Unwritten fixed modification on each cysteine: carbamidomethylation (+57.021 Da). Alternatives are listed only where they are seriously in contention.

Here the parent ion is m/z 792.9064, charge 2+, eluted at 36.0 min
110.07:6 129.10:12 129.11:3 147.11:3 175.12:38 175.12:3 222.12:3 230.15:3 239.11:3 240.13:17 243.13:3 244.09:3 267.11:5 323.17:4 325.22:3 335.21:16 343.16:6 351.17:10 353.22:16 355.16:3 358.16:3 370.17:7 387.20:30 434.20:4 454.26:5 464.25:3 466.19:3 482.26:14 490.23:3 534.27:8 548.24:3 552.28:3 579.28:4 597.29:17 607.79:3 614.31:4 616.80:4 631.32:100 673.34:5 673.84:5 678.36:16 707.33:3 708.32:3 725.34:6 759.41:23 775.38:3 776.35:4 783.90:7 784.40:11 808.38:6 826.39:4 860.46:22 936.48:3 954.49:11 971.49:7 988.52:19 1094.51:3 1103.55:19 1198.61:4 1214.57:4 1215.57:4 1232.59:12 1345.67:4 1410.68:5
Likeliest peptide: (pyro)-QKLEDQTKPFPDR (very high, 99%)
Monoisotopic mass: 1583.7944 Da
Matched intensity: 83%
Source protein: Runt-related transcription factor 3 (RUNX3, Q13761)
Location: 185-197
Species: Homo sapiens
Order taken from the database: Q1-K2, P11-D12
Annotation: {"y1+": 175.12, "b2-H2O+": 222.12, "internal-TK": 230.15, "b2+": 240.13, "internal-LE": 243.13, "internal-DQ": 244.09, "a3+": 325.22, "b3-H2O+": 335.21, "b3+": 353.22, "internal-LED": 358.16, "y3-NH3+": 370.17, "y3+": 387.20, "a4+": 454.26, "b4-H2O+": 464.25, "b4+": 482.26, "y4+": 534.27, "y9++": 552.28, "b5-H2O+": 579.28, "b5+": 597.29, "y10-H2O++": 607.79, "y10++": 616.80, "y5+": 631.32, "y11++": 673.34, "y11++ M+1": 673.84, "b6-H2O+": 707.33, "b6-NH3+": 708.32, "b6+": 725.34, "y6+": 759.41, "precursor-H2O++": 783.90, "precursor-NH3++": 784.40, "b7-H2O+": 808.38, "b7+": 826.39, "y7+": 860.46, "b8-H2O+": 936.48, "b8+": 954.49, "y8-NH3+": 971.49, "y8+": 988.52, "y9+": 1103.55, "b10+": 1198.61, "y10-H2O+": 1214.57, "y10-H2O+ M+1": 1215.57, "y10+": 1232.59, "y11+": 1345.67, "b12+": 1410.68}

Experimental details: Sample origin: Homo sapiens. Conditions of this sample: clinical group: histologically normal; time: adult; material: CD8+ T cells; extract: basic reversed-phase peptide fractionation; method: basic reversed-phase fractionation, LTQ Orbitrap Elite; fraction: 21. Protease used: trypsin. Fragmentation by HCD.